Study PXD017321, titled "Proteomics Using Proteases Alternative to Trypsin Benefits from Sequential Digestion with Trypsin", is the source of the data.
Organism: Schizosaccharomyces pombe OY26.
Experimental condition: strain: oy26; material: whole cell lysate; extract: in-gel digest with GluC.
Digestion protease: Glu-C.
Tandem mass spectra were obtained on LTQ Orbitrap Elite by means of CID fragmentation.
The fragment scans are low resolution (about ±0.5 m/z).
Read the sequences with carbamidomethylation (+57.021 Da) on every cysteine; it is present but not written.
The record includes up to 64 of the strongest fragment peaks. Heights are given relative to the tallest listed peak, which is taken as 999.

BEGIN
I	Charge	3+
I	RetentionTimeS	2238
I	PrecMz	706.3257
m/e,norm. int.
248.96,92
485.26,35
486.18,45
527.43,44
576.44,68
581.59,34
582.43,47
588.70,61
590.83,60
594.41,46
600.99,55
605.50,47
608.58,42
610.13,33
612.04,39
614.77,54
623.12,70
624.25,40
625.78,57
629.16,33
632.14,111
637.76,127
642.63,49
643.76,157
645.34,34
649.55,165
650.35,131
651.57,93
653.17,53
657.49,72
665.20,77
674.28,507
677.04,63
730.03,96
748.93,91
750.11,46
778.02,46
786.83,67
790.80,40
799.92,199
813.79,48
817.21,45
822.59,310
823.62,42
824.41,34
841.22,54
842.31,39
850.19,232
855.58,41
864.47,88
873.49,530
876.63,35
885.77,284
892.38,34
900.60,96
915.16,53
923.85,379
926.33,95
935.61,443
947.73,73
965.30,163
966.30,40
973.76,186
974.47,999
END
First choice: AVTTTADNKDEEKNDHVTE
P(correct): 0.99
Modifications: none | Formula: C85H137N25O38 | Precursor mass error: -0.2 ppm | Explained intensity: 19% | Protein's organism: Schizosaccharomyces pombe | Residues the ladder does not order: A1-V2, D7-D15, T18-E19
Labelled peaks:
248.96,y2
485.26,y4
786.83,y13++
822.59,y14++
923.85,y16++
973.76,y17++
885.77,b16++
926.33,b17-H2O++ or b17-NH3++